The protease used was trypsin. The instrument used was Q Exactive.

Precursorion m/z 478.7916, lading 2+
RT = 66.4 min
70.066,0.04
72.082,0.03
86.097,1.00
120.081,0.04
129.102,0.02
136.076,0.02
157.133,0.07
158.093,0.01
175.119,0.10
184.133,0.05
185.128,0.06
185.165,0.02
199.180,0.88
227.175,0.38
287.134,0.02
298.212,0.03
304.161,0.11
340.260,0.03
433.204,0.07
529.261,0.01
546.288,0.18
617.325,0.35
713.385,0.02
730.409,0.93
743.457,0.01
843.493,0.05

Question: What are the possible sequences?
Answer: LILALEER
Posterior probability: 99%
Also possible: none in contention

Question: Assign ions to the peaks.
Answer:
- y1, 175.119
- y2, 304.161
- y3, 433.204
- y4, 546.288
- y5, 617.325
- y6, 730.409
- y7, 843.493
- b2, 227.175
- b3, 340.260
- y1-NH3, 158.093
- y2-NH3, 287.134
- y4-NH3, 529.261
- y6-NH3, 713.385
- a2, 199.180
- internal LA-CO, 157.133
- internal LA, 185.128
- internal ILA, 298.212
- imm L/I, 86.097

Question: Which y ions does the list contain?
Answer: y1, y2, y3, y4, y5, y6 and y7.

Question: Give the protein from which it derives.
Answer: LexA repressor (lexA, A0A9W6LTB0, Methylocystis echinoides), residues 44 to 51 (not unique: other genes encoding it, 1).